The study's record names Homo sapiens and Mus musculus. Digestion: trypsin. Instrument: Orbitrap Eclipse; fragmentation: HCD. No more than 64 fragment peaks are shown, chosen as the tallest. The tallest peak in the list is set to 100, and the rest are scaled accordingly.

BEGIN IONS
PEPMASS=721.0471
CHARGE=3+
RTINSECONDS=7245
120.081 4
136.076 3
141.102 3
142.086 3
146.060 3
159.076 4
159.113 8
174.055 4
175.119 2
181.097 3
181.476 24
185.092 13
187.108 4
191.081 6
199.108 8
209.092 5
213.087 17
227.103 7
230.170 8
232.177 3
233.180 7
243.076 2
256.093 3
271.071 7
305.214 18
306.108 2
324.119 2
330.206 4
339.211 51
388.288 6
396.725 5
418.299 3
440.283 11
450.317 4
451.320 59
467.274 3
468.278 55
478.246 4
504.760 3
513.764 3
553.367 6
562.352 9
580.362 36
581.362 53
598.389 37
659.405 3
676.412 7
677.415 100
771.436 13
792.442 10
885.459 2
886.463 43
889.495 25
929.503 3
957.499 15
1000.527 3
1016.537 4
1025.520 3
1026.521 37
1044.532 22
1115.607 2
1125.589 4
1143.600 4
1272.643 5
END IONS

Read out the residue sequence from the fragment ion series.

Precursor neutral mass is 2160.119 Da (m/z 721.0471, charge state 3+).

y ions: C-terminus first, starting mass water plus a proton (19.018):
y1 451.320: +432.302 = K(+304.21)
y2 580.362: +129.042 = E
y3 677.415: +97.053 = P
y4 792.442: +115.027 = D
y5 889.495: +97.053 = P
Going from the last y ion to the whole peptide (MH+): 1271.63 = a gap of unknown composition

b-ion ladder, read starting at the N-terminus, from a single proton (1.007):
b1 468.278: +467.271 = Y with the terminal +304.21
b2 581.362: +113.084 = L/I
b3 771.436: +190.074 = W(+3.99)
b4 886.463: +115.027 = D
b5 957.499: +71.036 = A
b6 1044.532: +87.033 = S
b7 1143.600: +99.068 = V
b8 1272.643: +129.043 = E

Spectrum assigned to (+304.21)-YLW(+3.99)DASVEPDPEK(+304.21) (calc. 2160.124 Da). The ladders do not distinguish L from I.

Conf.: 0.90
Ion assignments: 451.32: y1, 580.36: y2, 677.42: y3, 339.21: y3^2, 792.44: y4, 396.73: y4^2, 889.50: y5, 468.28: b1, 581.36: b2, 771.44: b3, 886.46: b4, 957.50: b5, 1044.53: b6, 1143.60: b7, 1272.64: b8, 562.35: y2-H2O, 659.41: y3-H2O, 330.21: y3-H2O^2, 1000.53: y6-H2O, 1026.52: b6-H2O, 1125.59: b7-H2O, 440.28: a1, 553.37: a2, 929.50: a5, 1016.54: a6, 1115.61: a7, 159.08: int. AS, 159.11: int. SV-CO, 185.09: int. PD-CO, 187.11: int. SV, 199.11: int. EP-CO, 209.09: int. EP-H2O, 213.09: int. PD, 227.10: int. EP, 306.11: int. W(+3.99)D, 136.08: immonium Y, 305.21: tag ion